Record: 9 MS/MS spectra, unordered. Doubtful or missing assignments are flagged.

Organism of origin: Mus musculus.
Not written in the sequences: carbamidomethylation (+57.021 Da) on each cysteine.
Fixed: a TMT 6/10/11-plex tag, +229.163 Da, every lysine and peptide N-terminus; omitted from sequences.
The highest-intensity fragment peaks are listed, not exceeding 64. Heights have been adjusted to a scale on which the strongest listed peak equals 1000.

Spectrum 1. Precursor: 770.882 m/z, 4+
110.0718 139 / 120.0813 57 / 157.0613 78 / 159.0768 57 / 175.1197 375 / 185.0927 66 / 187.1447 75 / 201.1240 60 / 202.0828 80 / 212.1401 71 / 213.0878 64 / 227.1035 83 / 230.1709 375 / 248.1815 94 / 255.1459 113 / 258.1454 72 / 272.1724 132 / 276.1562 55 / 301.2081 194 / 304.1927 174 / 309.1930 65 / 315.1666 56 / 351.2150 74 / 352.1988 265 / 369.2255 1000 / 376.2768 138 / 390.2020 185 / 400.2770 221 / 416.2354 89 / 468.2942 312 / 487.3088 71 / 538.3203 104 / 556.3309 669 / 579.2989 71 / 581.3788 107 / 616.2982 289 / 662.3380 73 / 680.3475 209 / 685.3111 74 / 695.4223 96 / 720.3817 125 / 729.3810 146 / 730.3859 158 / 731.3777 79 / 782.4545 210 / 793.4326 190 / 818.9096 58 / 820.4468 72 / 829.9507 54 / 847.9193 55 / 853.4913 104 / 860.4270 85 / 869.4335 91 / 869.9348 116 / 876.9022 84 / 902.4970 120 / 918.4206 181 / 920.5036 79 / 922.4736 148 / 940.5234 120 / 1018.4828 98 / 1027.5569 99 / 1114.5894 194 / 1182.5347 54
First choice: AVSS[Phospho]PPTS[Phospho]PRPGSAATISSSASNIVPPR
P(correct): 0.80
Other possibilities: AVSS[Phospho]PPT[Phospho]SPRPGSAATISSSASNIVPPR (confidence 0.10)
Annotation (best match): 159.0768 [internal SA]; 175.1197 [y1]; 201.1240 [internal IS]; 202.0828 [internal SN]; 230.1709 [tag ion]; 255.1459 [y2-17]; 272.1724 [y2]; 301.2081 [b1]; 315.1666 [internal SNI]; 351.2150 [y3-18]; 352.1988 [y3-17]; 369.2255 [y3]; 400.2770 [b2]; 468.2942 [y4]; 487.3088 [b3]; 556.3309 [b4-98]; 581.3788 [y5]; 685.3111 [b10(2+)]; 695.4223 [y6]; 782.4545 [y7]; 853.4913 [y8]; 876.9022 [b15(2+)]; 918.4206 [b16-18(2+)]; 940.5234 [y9]; 1018.4828 [b8-98]; 1027.5569 [y10]; 1114.5894 [y11]

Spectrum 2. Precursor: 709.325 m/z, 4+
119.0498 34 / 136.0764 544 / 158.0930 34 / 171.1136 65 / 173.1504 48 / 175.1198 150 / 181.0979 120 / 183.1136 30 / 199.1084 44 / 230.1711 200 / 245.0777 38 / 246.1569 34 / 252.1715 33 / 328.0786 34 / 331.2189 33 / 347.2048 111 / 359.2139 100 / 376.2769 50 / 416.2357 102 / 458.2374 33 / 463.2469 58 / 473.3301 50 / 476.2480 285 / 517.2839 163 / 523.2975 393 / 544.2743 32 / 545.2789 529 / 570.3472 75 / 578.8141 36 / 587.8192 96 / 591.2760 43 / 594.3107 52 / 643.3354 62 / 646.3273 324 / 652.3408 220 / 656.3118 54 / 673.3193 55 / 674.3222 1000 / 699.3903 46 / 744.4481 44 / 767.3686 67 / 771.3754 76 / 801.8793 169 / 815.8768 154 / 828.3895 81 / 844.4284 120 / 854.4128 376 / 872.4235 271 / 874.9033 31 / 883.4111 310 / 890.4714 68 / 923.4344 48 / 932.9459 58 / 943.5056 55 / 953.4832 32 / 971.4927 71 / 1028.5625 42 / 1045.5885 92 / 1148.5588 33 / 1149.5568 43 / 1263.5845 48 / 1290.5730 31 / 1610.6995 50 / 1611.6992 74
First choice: EGEEPTVYS[Phospho]DDEEPKDETAR
P(correct): 0.99
Organism: Mus musculus
Annotation: 136.0764 [Imm-Y]; 158.0930 [y1-17]; 171.1136 [internal PT-28]; 175.1198 [y1]; 181.0979 [internal PT-18]; 199.1084 [internal PT]; 230.1711 [tag ion]; 245.0777 [internal DE]; 246.1569 [y2]; 331.2189 [a1]; 347.2048 [y3]; 359.2139 [b1]; 416.2357 [b2]; 458.2374 [y4-18]; 476.2480 [y4]; 517.2839 [a3]; 523.2975 [y7(2+)]; 545.2789 [b3]; 570.3472 [internal PKD]; 578.8141 [y8-18(2+)]; 587.8192 [y8(2+)]; 591.2760 [y5]; 643.3354 [y9-18(2+)]; 646.3273 [a4]; 652.3408 [y9(2+)]; 656.3118 [b4-18]; 674.3222 [b4]; 699.3903 [internal EPKD]; 767.3686 [y11(2+)]; 771.3754 [b5]; 801.8793 [y12-98(2+)]; 844.4284 [a6]; 854.4128 [b6-18]; 872.4235 [b6]; 883.4111 [y13-98(2+)]; 932.9459 [y14-98(2+)]; 943.5056 [a7]; 953.4832 [b7-18]; 971.4927 [b7]; 1028.5625 [y7-17]; 1045.5885 [y7]

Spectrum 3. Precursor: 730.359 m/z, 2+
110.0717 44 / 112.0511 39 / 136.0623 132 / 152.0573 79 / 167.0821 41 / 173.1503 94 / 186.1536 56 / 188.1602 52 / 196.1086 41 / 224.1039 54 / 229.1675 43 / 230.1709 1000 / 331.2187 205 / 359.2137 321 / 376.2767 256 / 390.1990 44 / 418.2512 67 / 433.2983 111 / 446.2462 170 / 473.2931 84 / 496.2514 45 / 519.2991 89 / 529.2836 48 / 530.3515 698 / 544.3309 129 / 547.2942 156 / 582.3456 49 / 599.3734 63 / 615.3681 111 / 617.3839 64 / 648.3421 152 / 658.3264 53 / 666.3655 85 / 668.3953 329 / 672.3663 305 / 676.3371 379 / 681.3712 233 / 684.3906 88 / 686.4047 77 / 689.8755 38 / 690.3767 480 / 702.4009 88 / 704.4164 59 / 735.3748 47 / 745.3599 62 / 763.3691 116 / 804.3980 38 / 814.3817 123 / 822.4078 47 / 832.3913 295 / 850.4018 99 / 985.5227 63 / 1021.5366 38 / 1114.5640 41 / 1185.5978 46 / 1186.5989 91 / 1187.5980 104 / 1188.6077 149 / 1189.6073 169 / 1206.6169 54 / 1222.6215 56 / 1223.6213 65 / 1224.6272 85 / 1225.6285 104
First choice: ESTESS[Phospho]PGK
P(correct): 0.85
Other possibilities: ESTES[Phospho]SPGK (confidence 0.10)
Organism: Mus musculus
Annotation (best match): 230.1709 [tag ion]; 331.2187 [a1]; 359.2137 [b1]; 376.2767 [y1]; 418.2512 [a2]; 433.2983 [y2]; 446.2462 [b2]; 519.2991 [a3]; 529.2836 [b3-18]; 530.3515 [y3]; 547.2942 [b3]; 599.3734 [y4-98]; 648.3421 [a4]; 658.3264 [b4-18]; 676.3371 [b4]; 681.3712 [parent-98(2+)]; 686.4047 [y5-98]; 735.3748 [a5]; 745.3599 [b5-18]; 763.3691 [b5]; 832.3913 [b6-98]

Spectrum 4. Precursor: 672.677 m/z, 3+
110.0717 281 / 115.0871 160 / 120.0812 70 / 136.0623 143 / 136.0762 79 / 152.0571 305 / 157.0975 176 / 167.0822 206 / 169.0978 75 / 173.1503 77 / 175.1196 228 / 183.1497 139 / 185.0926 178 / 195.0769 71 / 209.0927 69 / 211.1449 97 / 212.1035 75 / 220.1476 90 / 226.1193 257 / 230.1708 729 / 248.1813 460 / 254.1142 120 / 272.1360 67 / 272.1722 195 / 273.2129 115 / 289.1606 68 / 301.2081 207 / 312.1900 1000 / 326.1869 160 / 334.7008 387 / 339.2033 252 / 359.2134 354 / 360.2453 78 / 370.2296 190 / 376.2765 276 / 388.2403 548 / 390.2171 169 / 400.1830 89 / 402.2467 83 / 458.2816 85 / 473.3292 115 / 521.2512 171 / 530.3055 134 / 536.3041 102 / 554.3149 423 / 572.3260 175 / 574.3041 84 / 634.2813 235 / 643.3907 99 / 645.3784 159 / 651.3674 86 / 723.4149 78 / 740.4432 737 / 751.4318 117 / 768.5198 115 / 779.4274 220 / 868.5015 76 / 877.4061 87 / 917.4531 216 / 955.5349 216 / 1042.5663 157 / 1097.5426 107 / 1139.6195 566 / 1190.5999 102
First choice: ASPS[Phospho]PQPSSQPLQINR
P(correct): 0.85
Other possibilities: AS[Phospho]PSPQPSSQPLQINR (confidence 0.15)
Organism: Mus musculus
Annotation (best match): 175.1196 [y1]; 230.1708 [tag ion]; 272.1360 [y2-17]; 273.2129 [a1]; 289.1606 [y2]; 301.2081 [b1]; 339.2033 [internal QPL]; 360.2453 [a2]; 370.2296 [b2-18]; 388.2403 [b2]; 400.1830 [internal QPSS]; 402.2467 [y3]; 530.3055 [y4]; 554.3149 [b4-98]; 634.2813 [b4-18]; 643.3907 [y5]; 651.3674 [b5-98]; 723.4149 [y6-17]; 740.4432 [y6]; 779.4274 [b6-98]; 868.5015 [y7]; 877.4061 [b6]; 955.5349 [y8]; 1042.5663 [y9]; 1139.6195 [y10]

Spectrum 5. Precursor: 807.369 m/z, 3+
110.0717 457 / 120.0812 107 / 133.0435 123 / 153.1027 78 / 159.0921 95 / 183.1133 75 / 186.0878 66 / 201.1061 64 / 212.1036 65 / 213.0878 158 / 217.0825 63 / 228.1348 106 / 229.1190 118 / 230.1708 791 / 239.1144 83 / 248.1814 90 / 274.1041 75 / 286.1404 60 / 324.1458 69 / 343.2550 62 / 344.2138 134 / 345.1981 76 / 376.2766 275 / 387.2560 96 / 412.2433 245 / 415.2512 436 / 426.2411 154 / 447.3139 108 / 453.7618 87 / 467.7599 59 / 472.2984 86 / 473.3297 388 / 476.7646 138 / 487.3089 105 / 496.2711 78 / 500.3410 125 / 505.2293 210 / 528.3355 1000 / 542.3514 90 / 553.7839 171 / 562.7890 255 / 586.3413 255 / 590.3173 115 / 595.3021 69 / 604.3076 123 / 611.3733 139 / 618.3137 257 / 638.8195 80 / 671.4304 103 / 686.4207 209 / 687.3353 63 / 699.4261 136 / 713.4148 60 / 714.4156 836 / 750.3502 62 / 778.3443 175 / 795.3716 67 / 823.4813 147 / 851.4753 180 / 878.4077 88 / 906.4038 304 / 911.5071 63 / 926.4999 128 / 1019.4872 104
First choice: DCLCQLCAQPMSSS[Phospho]PK
P(correct): 0.80
Other possibilities: DCLCQLCAQPMS[Phospho]SSPK (confidence 0.10); DCLCQLCAQPMSS[Phospho]SPK (confidence 0.10)
Organism: Mus musculus
Annotation (best match): 133.0435 [Imm-C(cam)]; 230.1708 [tag ion]; 345.1981 [b1]; 376.2766 [y1]; 473.3297 [y2]; 505.2293 [b2]; 542.3514 [y3-98]; 590.3173 [a3]; 618.3137 [b3]; 750.3502 [a4]; 778.3443 [b4]; 878.4077 [a5]; 906.4038 [b5]; 1019.4872 [b6]

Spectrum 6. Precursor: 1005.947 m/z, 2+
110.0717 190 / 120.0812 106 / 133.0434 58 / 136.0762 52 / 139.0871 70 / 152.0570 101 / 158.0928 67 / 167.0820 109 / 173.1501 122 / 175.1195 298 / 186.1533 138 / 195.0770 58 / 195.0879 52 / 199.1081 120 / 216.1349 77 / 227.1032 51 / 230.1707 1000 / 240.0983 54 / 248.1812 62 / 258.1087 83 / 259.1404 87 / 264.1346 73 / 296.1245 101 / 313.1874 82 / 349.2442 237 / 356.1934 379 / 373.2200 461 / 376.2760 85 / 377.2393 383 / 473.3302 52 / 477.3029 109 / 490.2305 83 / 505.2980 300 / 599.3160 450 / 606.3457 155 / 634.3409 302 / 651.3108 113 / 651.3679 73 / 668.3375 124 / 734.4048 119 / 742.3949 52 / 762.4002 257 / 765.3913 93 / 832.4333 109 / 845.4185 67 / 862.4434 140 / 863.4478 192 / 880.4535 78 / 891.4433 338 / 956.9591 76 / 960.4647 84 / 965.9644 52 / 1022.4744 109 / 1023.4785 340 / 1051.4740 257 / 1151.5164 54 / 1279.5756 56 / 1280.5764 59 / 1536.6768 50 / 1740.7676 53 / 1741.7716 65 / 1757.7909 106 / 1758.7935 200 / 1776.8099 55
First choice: FQEQECPPS[Phospho]PEPTR
P(correct): 0.99
Organism: Mus musculus
Annotation: 120.0812 [Imm-F]; 133.0434 [Imm-C(cam)]; 158.0928 [y1-17]; 175.1195 [y1]; 199.1081 [internal PT]; 227.1032 [internal PE]; 230.1707 [tag ion]; 240.0983 [internal QE-18]; 258.1087 [internal QE]; 259.1404 [y2-17]; 349.2442 [a1]; 356.1934 [y3-17]; 373.2200 [y3]; 377.2393 [b1]; 477.3029 [a2]; 505.2980 [b2]; 599.3160 [y5]; 606.3457 [a3]; 634.3409 [b3]; 668.3375 [y6-98]; 734.4048 [a4]; 762.4002 [b4]; 765.3913 [y7-98]; 862.4434 [y8-98]; 863.4478 [a5]; 891.4433 [b5]; 956.9591 [parent-98(2+)]; 1022.4744 [y9-98]; 1023.4785 [a6]; 1051.4740 [b6]; 1151.5164 [y10-98]; 1279.5756 [y11-98]; 1280.5764 [y11-98 isotope]; 1536.6768 [y13-98]

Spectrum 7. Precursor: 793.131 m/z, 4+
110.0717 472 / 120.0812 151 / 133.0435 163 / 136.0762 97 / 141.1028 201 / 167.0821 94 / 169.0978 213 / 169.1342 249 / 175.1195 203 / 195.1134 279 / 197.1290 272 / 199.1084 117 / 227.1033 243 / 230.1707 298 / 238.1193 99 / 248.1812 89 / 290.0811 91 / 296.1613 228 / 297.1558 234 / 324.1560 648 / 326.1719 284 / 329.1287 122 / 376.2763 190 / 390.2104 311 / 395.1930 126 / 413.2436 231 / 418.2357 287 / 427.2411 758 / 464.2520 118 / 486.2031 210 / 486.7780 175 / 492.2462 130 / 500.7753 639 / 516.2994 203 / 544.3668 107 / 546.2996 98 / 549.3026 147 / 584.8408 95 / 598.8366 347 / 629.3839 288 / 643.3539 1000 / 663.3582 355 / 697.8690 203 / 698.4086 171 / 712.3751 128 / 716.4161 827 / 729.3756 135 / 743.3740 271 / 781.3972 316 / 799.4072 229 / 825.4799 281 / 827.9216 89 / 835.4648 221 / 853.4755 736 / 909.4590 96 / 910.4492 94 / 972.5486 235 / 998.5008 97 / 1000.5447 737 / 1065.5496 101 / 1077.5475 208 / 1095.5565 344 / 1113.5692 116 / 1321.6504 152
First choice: ANTLSHFPVECPAPPEPAQSS[Phospho]PGVSQR
P(correct): 0.95
Organism: Mus musculus
Annotation: 110.0717 [Imm-H]; 120.0812 [Imm-F]; 133.0435 [Imm-C(cam)]; 141.1028 [internal PA-28]; 169.0978 [internal PA]; 169.1342 [internal PV-28]; 175.1195 [y1]; 195.1134 [internal PP]; 197.1290 [internal PV]; 199.1084 [internal PE-28]; 227.1033 [internal PE]; 230.1707 [tag ion]; 290.0811 [internal EC]; 297.1558 [internal PAQ]; 324.1560 [internal PPE]; 326.1719 [internal PVE]; 329.1287 [internal CPA]; 390.2104 [y3]; 395.1930 [internal APPE]; 418.2357 [b6-18(2+)]; 427.2411 [b6(2+)]; 486.2031 [internal PVEC]; 492.2462 [internal PAPPE]; 500.7753 [b7(2+)]; 516.2994 [b3]; 546.2996 [y5]; 549.3026 [b8(2+)]; 598.8366 [b9(2+)]; 629.3839 [b4]; 643.3539 [y6]; 663.3582 [b10(2+)]; 698.4086 [b5-18]; 712.3751 [y7-98]; 716.4161 [b5]; 743.3740 [b11(2+)]; 799.4072 [y8-98]; 825.4799 [a6]; 835.4648 [b6-18]; 853.4755 [b6]; 972.5486 [a7]; 998.5008 [y10-98]; 1000.5447 [b7]; 1095.5565 [y11-98]; 1321.6504 [y13-98]

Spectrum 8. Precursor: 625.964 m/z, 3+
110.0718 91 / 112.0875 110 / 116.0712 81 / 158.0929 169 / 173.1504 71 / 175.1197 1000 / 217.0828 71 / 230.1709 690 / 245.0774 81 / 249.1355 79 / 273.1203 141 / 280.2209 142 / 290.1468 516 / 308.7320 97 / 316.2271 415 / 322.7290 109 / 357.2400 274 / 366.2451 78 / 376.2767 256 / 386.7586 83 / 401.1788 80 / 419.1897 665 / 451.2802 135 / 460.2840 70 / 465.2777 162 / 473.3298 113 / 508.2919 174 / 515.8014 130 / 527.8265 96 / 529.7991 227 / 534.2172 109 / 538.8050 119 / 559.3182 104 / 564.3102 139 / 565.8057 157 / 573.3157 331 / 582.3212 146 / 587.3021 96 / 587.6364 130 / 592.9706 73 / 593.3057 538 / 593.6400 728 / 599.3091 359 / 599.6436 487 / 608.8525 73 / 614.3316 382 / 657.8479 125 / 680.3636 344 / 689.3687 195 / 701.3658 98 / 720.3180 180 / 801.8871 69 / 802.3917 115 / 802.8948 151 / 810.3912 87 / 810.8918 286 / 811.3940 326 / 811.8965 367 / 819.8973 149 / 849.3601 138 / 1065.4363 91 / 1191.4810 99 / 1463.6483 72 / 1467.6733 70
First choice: KGS[Phospho]SEESVDEDR
P(correct): 0.95
Other possibilities: KGSS[Phospho]EESVDEDR (confidence 0.05)
Organism: Mus musculus
Annotation (best match): 112.0875 [Imm-R-17]; 158.0929 [y1-17]; 175.1197 [y1]; 230.1709 [tag ion]; 273.1203 [y2-17]; 290.1468 [y2]; 322.7290 [b2(2+)]; 357.2400 [b3-98(2+)]; 401.1788 [y3-18]; 419.1897 [y3]; 465.2777 [b5-98(2+)]; 529.7991 [b6-98(2+)]; 534.2172 [y4]; 573.3157 [b7-98(2+)]; 593.3057 [parent-98(3+)]; 593.6400 [parent-98(3+) isotope]; 680.3636 [b9-98(2+)]; 720.3180 [y6]; 802.3917 [b11-98(2+)]; 802.8948 [b11-98(2+) isotope]; 849.3601 [y7]; 1065.4363 [y9]; 1191.4810 [y11-98]

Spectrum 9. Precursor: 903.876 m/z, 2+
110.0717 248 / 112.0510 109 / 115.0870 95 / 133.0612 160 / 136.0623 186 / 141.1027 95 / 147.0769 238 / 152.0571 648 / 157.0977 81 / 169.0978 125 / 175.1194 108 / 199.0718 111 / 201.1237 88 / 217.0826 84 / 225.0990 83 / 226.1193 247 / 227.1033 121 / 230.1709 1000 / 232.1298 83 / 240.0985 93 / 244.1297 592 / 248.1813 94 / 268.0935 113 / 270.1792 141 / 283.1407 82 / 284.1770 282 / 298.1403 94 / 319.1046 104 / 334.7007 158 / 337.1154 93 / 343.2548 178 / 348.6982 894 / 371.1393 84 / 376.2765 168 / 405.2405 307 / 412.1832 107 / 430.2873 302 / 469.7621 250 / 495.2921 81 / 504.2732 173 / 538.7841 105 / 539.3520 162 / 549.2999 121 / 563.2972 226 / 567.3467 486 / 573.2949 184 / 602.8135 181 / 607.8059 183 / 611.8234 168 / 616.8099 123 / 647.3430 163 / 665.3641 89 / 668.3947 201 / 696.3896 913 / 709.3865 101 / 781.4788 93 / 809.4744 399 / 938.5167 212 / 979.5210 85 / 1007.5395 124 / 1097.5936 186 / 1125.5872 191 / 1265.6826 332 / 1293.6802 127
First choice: ISHELES[Phospho]SSS[Phospho]EVN
P(correct): 0.40
Other possibilities: ISHELES[Phospho]SS[Phospho]SEVN (confidence 0.25); ISHELES[Phospho]S[Phospho]SSEVN (confidence 0.15); ISHELESSS[Phospho]S[Phospho]EVN (confidence 0.05)
Organism: Mus musculus
Annotation (best match): 110.0717 [Imm-H]; 133.0612 [y1]; 230.1709 [tag ion]; 232.1298 [y2]; 343.2548 [b1]; 430.2873 [b2]; 469.7621 [b6(2+)]; 504.2732 [b7-98(2+)]; 539.3520 [a3]; 567.3467 [b3]; 668.3947 [a4]; 696.3896 [b4]; 781.4788 [a5]; 809.4744 [b5]; 938.5167 [b6]; 1007.5395 [b7-98]